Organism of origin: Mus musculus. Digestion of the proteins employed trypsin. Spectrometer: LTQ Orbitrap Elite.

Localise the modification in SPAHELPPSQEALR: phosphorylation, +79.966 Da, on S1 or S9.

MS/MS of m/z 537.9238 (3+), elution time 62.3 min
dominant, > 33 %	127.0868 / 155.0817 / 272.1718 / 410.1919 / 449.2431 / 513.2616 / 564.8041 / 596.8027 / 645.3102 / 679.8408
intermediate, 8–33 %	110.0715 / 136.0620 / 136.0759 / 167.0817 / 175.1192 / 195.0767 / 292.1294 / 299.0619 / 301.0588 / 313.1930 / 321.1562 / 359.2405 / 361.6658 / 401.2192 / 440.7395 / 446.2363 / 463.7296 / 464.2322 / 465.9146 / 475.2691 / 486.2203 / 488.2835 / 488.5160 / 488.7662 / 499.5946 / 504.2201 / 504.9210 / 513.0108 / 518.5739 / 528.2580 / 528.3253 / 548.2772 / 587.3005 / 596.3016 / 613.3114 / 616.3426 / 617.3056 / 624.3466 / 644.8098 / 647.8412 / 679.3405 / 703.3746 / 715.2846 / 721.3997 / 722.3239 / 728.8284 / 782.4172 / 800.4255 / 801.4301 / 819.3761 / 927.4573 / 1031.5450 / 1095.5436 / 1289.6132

The signal assigned to y8++ at 449.2431, b6 at 715.2846 and y7 at 800.4255 is compatible with S1 and not with S9. Localized to S1: S[+79.9663]PAHELPPSQEALR.

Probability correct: 99%
Fragment annotation:
175.1192,y1
359.2405,y3
488.2835,y4
616.3426,y5
703.3746,y6
800.4255,y7
449.2431,y8++
715.2846,b6
782.4172,y7-H2O
167.0817,b2-H3PO4
504.2201,b5-H3PO4
617.3056,b6-H3PO4
110.0715,imm(H)